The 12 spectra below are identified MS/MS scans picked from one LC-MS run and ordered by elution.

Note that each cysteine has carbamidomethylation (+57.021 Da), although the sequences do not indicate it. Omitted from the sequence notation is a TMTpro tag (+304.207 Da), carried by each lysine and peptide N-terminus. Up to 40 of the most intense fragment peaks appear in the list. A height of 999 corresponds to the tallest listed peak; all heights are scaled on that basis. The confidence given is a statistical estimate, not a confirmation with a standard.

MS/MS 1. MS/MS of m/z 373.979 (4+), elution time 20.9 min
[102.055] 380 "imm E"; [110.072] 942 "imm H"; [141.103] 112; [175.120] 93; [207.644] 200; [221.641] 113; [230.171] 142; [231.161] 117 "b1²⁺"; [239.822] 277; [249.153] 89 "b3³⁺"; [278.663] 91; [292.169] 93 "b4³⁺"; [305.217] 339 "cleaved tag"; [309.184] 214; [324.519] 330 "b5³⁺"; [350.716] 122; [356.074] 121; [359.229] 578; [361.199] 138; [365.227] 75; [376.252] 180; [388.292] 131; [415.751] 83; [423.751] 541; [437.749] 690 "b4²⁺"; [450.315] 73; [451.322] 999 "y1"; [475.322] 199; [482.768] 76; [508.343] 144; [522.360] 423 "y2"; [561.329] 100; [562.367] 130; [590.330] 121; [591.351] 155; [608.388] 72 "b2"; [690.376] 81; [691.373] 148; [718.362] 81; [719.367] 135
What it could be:
#1 RFHEPAK: firm, 99%
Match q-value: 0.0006
Observed mass: 1491.887 Da

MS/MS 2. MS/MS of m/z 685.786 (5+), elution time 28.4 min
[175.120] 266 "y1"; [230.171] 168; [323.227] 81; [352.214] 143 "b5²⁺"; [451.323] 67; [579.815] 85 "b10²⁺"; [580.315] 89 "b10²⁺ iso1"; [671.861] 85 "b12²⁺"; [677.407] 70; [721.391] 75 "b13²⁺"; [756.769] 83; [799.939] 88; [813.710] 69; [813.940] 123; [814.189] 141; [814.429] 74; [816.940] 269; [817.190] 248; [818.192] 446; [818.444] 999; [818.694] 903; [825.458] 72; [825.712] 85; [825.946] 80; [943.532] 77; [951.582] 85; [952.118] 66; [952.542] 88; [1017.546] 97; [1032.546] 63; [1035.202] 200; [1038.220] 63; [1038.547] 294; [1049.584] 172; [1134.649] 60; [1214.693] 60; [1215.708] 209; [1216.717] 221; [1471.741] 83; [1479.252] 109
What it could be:
#1 AGGGRPSSPSPSVVSEKEKEELER: good, 90%
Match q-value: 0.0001
Observed mass: 3423.894 Da

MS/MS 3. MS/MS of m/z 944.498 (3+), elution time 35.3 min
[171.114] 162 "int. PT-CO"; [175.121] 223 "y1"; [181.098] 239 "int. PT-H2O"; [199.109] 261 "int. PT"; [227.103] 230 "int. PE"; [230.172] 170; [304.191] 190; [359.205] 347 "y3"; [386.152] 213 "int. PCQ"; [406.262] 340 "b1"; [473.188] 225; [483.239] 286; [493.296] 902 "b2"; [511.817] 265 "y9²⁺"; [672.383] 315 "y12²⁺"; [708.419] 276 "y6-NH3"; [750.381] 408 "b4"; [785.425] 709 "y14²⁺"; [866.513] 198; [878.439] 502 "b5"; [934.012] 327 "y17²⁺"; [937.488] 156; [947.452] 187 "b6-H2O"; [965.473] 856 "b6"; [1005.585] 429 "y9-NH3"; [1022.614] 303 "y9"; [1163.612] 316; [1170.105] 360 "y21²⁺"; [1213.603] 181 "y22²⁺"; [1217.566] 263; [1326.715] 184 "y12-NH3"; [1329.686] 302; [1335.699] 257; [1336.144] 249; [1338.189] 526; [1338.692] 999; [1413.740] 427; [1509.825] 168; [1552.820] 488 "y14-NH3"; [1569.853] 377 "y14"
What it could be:
#1 TSPCQSPTVPEYSAPSLPIRPSR: good, 90%
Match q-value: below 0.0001
Observed mass: 2830.472 Da

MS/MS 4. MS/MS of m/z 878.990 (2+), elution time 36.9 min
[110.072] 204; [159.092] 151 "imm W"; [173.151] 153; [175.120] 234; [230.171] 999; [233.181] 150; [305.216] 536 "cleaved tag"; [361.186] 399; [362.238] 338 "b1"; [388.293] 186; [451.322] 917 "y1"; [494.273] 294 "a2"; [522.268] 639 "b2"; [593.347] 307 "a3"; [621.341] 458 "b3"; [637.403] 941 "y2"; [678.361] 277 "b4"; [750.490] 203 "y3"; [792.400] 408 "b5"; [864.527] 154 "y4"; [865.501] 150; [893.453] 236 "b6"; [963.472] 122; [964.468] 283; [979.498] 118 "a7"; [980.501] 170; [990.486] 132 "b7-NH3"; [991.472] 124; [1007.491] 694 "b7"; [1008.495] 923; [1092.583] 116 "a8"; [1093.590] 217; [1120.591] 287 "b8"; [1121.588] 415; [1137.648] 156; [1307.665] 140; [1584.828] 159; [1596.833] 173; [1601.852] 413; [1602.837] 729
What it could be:
#1 GCVGNTNIWK: firm, 99%
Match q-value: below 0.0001
Observed mass: 1755.965 Da

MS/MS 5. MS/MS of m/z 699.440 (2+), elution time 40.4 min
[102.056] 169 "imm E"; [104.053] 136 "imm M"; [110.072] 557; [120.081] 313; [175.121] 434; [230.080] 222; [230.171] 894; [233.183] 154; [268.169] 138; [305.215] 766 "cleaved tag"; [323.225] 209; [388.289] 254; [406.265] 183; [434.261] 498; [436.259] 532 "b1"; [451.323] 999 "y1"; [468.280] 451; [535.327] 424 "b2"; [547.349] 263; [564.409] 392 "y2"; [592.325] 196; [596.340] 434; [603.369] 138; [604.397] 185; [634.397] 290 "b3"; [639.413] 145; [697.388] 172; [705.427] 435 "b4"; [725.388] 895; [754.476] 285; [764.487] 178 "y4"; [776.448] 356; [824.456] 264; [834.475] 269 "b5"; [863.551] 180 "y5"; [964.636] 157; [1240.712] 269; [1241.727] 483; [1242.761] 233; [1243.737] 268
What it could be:
#1 MVVAELK: firm, 99%
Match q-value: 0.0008
Observed mass: 1396.865 Da

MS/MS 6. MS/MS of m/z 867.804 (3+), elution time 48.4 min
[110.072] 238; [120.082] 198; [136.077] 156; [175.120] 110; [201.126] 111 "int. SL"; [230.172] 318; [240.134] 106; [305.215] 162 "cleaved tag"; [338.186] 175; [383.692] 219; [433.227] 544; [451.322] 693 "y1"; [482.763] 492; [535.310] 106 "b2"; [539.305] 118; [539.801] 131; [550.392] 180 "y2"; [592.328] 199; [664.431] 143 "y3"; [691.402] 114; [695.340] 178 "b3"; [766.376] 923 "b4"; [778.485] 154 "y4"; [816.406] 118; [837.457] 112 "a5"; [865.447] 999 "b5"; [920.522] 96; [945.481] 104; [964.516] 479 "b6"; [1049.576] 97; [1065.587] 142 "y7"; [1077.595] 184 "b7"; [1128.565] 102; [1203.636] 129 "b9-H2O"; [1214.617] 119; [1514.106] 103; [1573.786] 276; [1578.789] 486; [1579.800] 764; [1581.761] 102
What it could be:
#1 TECAVVLGSLAMGTENNVK: firm, 99%
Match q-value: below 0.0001
Observed mass: 2600.390 Da

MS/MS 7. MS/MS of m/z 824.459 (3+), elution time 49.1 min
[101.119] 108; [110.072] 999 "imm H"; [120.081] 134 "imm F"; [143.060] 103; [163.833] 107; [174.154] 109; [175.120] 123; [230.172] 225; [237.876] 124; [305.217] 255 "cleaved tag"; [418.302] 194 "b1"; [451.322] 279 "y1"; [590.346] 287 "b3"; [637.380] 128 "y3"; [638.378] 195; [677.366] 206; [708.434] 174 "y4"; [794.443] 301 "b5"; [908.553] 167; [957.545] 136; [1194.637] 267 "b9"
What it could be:
#1 IGDFGLATDHLAFTAEGK: good, 90%
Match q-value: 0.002
Observed mass: 2470.355 Da

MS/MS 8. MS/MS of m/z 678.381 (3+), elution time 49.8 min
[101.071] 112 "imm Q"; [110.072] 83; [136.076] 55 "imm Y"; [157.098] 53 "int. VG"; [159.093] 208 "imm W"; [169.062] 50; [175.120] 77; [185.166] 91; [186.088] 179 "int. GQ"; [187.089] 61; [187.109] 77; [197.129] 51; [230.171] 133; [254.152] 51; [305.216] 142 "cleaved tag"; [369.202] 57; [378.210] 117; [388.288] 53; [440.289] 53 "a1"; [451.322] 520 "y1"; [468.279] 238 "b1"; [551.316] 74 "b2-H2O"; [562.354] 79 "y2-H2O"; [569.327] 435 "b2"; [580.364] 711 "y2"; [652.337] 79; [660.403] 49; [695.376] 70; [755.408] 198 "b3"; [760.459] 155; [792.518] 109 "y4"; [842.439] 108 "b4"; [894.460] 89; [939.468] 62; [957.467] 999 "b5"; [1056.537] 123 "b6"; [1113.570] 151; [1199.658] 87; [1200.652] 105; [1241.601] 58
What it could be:
#1 YTWSDVGQLVEK: firm, 99%
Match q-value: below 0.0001
Observed mass: 2032.121 Da

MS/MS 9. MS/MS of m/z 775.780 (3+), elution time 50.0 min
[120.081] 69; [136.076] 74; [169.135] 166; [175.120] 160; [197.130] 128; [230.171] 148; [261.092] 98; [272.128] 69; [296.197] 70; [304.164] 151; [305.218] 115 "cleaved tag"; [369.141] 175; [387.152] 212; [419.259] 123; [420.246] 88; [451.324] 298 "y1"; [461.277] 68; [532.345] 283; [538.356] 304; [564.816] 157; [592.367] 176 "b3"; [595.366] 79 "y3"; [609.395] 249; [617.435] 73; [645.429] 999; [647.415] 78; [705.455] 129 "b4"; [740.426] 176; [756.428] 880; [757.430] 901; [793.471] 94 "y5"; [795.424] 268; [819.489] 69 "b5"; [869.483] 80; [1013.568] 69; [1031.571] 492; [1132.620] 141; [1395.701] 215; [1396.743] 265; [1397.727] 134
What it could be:
#1 STVINTLVGDVEPTSGK: good, 90%
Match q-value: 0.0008
Observed mass: 2324.318 Da

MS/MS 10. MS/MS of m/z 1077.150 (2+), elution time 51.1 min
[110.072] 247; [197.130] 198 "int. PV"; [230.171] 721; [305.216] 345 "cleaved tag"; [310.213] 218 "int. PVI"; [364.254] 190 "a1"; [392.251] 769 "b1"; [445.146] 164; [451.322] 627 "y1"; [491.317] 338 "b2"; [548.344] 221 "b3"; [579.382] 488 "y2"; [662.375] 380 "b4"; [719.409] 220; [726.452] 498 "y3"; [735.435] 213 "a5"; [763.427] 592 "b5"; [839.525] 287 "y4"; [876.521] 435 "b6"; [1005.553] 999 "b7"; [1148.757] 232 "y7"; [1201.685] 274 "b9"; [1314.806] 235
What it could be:
#1 SVGNTIEPVILFQK: firm, 99%
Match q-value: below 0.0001
Observed mass: 2152.285 Da

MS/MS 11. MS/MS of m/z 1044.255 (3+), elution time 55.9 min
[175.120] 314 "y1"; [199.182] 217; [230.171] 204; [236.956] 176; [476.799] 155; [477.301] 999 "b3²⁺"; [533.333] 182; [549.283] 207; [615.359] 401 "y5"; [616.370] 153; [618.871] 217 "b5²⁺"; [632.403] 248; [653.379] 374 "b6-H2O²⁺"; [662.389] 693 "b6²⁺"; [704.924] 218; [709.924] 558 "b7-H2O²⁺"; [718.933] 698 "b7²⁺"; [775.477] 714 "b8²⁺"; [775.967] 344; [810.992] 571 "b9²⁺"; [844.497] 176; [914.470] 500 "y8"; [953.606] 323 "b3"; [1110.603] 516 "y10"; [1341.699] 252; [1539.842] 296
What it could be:
#1 KTDPWSLLAAVETPVPSDLQAQR: good, 90%
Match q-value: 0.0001
Observed mass: 3129.743 Da

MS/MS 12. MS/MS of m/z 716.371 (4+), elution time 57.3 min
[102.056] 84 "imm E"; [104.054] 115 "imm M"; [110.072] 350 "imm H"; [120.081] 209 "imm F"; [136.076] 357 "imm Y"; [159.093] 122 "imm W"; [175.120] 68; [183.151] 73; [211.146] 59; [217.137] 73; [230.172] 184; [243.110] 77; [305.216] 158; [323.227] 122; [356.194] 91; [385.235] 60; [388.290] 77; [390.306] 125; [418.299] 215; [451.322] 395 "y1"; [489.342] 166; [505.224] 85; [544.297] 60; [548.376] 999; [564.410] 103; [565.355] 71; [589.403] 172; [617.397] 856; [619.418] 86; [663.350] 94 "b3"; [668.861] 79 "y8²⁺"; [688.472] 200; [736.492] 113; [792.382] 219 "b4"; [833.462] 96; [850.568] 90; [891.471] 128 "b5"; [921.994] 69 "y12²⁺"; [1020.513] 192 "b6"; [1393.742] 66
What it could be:
#1 WGDEVEYMLVSFDHENRK: good, 90%
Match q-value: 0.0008
Observed mass: 2861.455 Da

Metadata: Derived from Mus musculus. The sample: material: medial prefrontal cortex. Protease for the digest: trypsin. Data acquired on Orbitrap Fusion Lumos.